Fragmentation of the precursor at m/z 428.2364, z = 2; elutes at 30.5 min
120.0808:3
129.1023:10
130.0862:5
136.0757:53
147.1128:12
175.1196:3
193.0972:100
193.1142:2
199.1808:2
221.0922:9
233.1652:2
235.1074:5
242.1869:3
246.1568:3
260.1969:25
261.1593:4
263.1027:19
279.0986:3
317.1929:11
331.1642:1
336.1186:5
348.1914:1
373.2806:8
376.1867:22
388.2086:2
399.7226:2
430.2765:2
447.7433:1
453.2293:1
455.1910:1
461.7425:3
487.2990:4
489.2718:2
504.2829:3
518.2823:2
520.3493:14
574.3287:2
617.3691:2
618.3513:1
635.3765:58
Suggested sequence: GYDFILK
P(correct): 0.99
Alternatives: n/a
PTMs: none; Chemical formula: C42H62N8O11; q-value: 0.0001; Species: Akkermansia muciniphila; Precursor neutral mass: 854.458 Da; Order not fixed by the main ion series: none
Assigned peaks:
120.0808:3 imm. F
129.1023:10 y1-H2O
130.0862:5 y1-NH3
136.0757:53 imm. Y
147.1128:12 y1
175.1196:3 ?
193.0972:100 a2
193.1142:2 ?
199.1808:2 ?
221.0922:9 b2
233.1652:2 internal FI-CO
235.1074:5 internal DF-CO
242.1869:3 y2-H2O
246.1568:3 ?
260.1969:25 y2
261.1593:4 internal FI
263.1027:19 internal DF
279.0986:3 internal YD
317.1929:11 ?
331.1642:1 ?
336.1186:5 b3
348.1914:1 ?
373.2806:8 y3
376.1867:22 internal DFI
388.2086:2 ?
399.7226:2 y6²⁺
430.2765:2 ?
447.7433:1 ?
453.2293:1 ?
455.1910:1 ?
461.7425:3 ?
487.2990:4 ?
489.2718:2 internal DFIL
504.2829:3 ?
518.2823:2 ?
520.3493:14 y4
574.3287:2 ?
617.3691:2 y5-H2O
618.3513:1 y5-NH3
635.3765:58 y5

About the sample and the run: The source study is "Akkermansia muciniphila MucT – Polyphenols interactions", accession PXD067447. Sample species: Akkermansia muciniphila ATCC BAA-835. Conditions of this sample: strain: MucT (ATCC BAA-835); material: cells; medium: basal medium; treatment: vehicle control; time: 12 h. The enzyme used for digestion was trypsin. Instrument = Orbitrap Exploris 480; fragmentation = HCD.